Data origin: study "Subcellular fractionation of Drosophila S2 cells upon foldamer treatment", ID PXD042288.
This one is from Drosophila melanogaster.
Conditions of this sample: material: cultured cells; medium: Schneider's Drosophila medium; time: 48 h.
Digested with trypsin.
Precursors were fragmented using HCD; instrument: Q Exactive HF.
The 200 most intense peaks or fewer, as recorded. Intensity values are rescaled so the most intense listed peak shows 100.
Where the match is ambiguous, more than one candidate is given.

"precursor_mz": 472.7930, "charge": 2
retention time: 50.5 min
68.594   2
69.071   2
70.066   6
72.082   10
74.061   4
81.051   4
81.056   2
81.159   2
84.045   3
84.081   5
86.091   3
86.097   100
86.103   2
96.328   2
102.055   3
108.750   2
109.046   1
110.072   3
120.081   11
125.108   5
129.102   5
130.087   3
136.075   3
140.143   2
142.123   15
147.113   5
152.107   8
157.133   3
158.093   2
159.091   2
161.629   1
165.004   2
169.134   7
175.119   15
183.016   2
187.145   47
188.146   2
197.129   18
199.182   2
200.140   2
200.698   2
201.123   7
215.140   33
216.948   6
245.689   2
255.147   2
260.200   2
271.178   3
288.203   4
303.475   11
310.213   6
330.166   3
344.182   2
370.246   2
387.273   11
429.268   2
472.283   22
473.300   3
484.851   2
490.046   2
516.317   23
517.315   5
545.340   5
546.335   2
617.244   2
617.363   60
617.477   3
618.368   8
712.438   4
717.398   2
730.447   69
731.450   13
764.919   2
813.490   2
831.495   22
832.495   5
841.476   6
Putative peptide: LTLTEVLR
Reliability: very high
Modified residues: none | Error: +1.3 ppm | Matched intensity: 70% | Bonds covered: 7 of 7 | From protein: EG:152A3.5 protein (Fbgn0003116;pn protein) (pn, O18399) | Residues: 245-252 | Precursor neutral mass: 943.571 Da
Matched peaks: immonium V = 72.082 | immonium T = 74.061 | immonium E-H2O = 84.045 | immonium L/I = 86.097 | immonium E = 102.055 | y1-NH3 = 158.093 | y1 = 175.119 | a2 = 187.145 | a2 iso1 = 188.146 | b2-H2O = 197.129 | b2 = 215.140 | y2-NH3 = 271.178 | y2 = 288.203 | b3-H2O = 310.213 | TEV internal = 330.166 | LTE internal = 344.182 | y3-NH3 = 370.246 | y3 = 387.273 | b4 = 429.268 | y4 = 516.317 | y5 = 617.363 | y5 iso1 = 618.368 | y6-H2O = 712.438 | y6 = 730.447 | y6 iso1 = 731.450 | y7-H2O = 813.490 | y7 = 831.495 | y7 iso1 = 832.495